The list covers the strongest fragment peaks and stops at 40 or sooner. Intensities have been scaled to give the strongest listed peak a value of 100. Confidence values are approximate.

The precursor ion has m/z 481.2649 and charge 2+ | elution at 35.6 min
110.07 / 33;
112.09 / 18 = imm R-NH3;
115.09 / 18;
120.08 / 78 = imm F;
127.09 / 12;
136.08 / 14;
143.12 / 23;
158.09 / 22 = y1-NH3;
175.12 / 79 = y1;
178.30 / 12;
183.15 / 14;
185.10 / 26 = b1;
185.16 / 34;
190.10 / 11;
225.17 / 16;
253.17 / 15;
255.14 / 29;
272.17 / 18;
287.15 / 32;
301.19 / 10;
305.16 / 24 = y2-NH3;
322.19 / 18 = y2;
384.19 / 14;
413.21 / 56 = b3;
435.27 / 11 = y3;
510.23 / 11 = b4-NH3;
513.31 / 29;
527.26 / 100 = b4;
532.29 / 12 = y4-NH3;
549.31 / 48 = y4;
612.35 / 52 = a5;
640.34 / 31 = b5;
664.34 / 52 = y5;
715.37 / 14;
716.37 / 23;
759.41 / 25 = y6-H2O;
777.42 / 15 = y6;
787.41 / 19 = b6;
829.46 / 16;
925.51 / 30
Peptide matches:
- [Formyl]-RIDNIFR, probability 0.90
Mods: formylation on the N-terminus; Formula: C42H68N14O12; Share of listed intensity explained: 63%; Neutral mass: 960.515 Da; Order not shown by the fragments: none

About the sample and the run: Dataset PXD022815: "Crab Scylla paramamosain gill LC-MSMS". The analysed material came from Scylla paramamosain. The proteins were cleaved with trypsin. Mass spectrometer: Orbitrap Fusion Lumos. Fragmentation method: HCD.